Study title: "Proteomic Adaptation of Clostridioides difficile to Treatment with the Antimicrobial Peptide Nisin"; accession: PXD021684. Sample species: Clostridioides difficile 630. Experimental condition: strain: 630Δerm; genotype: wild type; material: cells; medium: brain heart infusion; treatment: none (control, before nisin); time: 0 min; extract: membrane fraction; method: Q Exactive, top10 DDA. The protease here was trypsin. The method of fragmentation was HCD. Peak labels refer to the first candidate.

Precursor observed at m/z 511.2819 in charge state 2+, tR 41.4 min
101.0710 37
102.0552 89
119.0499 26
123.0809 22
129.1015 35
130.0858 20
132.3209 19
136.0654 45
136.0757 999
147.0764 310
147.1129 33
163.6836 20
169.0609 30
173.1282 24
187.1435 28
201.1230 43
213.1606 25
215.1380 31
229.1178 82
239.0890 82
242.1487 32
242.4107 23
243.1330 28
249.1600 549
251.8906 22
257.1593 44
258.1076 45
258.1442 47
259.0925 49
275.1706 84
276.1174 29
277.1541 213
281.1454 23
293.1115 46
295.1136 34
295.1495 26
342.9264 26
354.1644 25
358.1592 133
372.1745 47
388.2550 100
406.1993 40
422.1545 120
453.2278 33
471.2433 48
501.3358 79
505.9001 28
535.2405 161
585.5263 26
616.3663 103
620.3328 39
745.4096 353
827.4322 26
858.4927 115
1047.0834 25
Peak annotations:
y1	147.1129
y2	275.1706
y3	388.2550
y4	501.3358
y5	616.3663
y6	745.4096
y7	858.4927
b2	277.1541
b3	406.1993
y1-H2O	129.1015
y1-NH3	130.0858
y2-H2O	257.1593
y2-NH3	258.1442
a2	249.1600
int(DI-CO)	201.1230
int(LE-CO)	215.1380
int(DI)	229.1178
int(LQ)	242.1487
int(LE)	243.1330
int(LED)	358.1592
int(LEDI)	471.2433
imm(Q)	101.0710
imm(E)	102.0552
imm(Y)	136.0757
Top hit: YLEDILQK
ID confidence: 0.50
Lower-ranked matches: YLEDIIQK (0.50)